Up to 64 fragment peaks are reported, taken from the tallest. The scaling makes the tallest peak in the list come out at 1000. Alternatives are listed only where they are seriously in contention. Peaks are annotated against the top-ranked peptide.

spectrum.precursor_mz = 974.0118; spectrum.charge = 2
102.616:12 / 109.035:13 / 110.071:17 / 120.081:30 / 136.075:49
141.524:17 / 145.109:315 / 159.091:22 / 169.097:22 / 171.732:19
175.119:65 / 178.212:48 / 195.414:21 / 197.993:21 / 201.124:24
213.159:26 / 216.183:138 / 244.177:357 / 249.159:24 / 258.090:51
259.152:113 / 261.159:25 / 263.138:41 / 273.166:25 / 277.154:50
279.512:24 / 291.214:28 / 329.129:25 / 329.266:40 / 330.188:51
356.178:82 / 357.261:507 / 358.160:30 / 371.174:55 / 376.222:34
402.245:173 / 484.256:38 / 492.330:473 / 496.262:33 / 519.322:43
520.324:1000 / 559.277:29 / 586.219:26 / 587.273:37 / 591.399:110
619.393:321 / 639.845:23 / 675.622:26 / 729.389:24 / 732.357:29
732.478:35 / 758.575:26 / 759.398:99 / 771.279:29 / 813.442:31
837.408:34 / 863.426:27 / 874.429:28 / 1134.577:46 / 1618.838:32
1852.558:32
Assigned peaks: 175.119 (y1 +R); 402.245 (y4 +AVG); 759.398 (y7 +EID); 874.429 (y8 +D); 1134.577 (y10 +FI); 259.152 (b1 +(itraq4)-N); 330.188 (b2 +A); 587.273 (b4 +PC(cam)); 813.442 (b6 +IL); 559.277 (y10-17^2+); 120.081 (Imm-F); 145.109 (tag ion)
Match: (itraq4)-NAPC(cam)ILFIDEIDAVGR
Certainty: highly likely, 90%
Modified residues: an iTRAQ 4-plex tag on the N-terminus and carbamidomethylation on C4 | Precursor error: +1.9 ppm | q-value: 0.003 | Taxon: Mus musculus | Neutral mass: 1946.009 Da

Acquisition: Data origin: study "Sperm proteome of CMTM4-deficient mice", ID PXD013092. Sample origin: Mus musculus. Experimental condition: material: sperm; itraq mix: Cmtm4 knockout and wild type. Enzyme used for proteolysis: trypsin. What were the spectra measured on? Q Exactive.